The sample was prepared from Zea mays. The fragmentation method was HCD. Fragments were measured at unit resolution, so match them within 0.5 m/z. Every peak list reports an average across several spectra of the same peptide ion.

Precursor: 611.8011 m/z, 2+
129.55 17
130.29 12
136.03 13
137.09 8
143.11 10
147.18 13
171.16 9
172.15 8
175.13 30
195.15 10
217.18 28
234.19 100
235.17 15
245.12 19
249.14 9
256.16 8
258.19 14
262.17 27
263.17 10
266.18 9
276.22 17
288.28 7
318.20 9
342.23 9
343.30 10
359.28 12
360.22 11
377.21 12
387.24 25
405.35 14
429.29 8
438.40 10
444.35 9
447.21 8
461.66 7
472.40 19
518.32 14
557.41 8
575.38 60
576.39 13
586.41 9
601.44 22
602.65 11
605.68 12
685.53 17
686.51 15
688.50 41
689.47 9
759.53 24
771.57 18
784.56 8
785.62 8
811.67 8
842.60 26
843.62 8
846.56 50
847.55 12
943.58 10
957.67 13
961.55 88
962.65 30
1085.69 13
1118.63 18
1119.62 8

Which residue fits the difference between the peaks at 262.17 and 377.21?
That is a gap of 115.04, so it matches aspartate (D) (residue mass 115.03).

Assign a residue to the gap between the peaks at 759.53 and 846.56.
The gap amounts to 87.03; the matching residue is serine (S) at residue mass 87.03.

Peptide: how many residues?
Residues: 11.

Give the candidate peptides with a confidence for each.
#1 NFDSALGLEEK, very high

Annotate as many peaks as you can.
  147.18 y1
  234.19 a2
  245.12 b2-NH3
  258.19 y2-H2O
  262.17 b2
  276.22 y2
  288.28 y5++
  359.28 b3-H2O
  377.21 b3
  387.24 y3-H2O
  405.35 y3
  447.21 b4-NH3
  518.32 y4
  557.41 y5-H2O
  575.38 y5
  576.39 y5 iso1
  688.50 y6
  689.47 y6 iso1
  759.53 y7
  846.56 y8
  847.55 y8 iso1
  943.58 y9-H2O
  961.55 y9
  962.65 y9 iso1

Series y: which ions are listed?
y1, y2, y3, y4, y5, y6, y7, y8 and y9.